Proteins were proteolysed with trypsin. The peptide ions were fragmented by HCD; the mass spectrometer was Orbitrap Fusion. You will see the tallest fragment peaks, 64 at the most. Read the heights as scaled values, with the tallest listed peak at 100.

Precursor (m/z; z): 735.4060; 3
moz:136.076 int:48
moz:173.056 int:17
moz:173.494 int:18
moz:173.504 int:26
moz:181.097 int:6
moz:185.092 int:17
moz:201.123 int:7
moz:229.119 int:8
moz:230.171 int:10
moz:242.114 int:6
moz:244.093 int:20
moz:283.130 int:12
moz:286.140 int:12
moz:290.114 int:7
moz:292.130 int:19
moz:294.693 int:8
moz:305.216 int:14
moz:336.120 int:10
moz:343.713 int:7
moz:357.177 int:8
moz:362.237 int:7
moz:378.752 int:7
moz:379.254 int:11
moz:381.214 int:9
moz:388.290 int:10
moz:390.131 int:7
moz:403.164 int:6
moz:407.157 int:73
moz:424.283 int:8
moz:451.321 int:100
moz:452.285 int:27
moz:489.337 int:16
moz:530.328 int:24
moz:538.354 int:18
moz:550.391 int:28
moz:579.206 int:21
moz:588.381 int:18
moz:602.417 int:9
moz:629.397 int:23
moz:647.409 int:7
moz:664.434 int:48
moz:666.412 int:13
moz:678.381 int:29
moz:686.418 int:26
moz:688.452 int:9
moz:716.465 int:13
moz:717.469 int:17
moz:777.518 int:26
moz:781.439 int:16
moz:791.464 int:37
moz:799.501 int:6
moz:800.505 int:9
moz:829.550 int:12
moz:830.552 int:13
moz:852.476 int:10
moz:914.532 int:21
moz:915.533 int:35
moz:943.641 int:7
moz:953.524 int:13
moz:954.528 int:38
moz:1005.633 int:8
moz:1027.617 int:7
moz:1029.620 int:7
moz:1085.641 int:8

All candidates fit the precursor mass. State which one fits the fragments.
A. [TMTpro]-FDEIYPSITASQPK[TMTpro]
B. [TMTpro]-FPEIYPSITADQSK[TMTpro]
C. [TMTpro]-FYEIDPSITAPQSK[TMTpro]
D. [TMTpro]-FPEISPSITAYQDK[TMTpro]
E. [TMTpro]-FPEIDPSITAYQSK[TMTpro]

Answer: B
Match counts for b and y ions: 2 for A, 10 for B, 4 for C, 4 for D and 6 for E.

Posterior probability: 0.99
Fragment annotation:
m/z 136.08: Imm-Y
m/z 305.22: whole tag
m/z 451.32: y1
m/z 452.29: b1
m/z 538.35: y2
m/z 666.41: y3
m/z 678.38: b3
m/z 781.44: y4
m/z 791.46: b4
m/z 852.48: y5
m/z 953.52: y6
m/z 954.53: b5